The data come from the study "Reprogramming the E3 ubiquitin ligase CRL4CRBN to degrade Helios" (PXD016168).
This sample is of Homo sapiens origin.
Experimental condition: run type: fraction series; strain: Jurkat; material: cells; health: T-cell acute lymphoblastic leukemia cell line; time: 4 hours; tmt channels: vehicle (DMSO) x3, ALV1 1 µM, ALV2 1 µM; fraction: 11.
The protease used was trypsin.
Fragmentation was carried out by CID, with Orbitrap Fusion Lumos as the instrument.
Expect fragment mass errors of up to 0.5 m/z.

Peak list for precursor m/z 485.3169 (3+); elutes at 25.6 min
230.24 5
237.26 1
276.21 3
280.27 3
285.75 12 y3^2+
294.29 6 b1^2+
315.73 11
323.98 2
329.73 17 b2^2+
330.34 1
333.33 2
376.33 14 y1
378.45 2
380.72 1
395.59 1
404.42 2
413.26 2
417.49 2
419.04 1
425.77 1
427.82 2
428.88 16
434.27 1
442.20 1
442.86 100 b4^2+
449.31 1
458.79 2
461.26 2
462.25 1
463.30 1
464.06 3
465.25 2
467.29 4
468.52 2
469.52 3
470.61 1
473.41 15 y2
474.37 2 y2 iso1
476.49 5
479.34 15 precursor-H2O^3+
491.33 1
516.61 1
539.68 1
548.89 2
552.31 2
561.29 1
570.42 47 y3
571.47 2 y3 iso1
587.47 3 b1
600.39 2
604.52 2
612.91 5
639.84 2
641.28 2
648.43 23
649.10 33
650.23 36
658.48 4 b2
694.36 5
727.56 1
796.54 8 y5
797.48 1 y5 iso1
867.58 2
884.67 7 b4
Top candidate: (tmt)-K(tmt)APEPPK(tmt)
Match probability: 99%
Modifications: a TMT 6/10/11-plex tag on the N-terminus, a TMT 6/10/11-plex tag on K1 and a TMT 6/10/11-plex tag on K7 | Molecular formula: C59[13C]12H119N12[15N]3O16 | Precursor error: +1.1 ppm | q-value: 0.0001 | Protein: Mediator of RNA polymerase II transcription subunit 12 (MED12, Q93074) | Location: 1762-1768 | Protein's organism: Homo sapiens | Residues the ladder does not order: P3-E4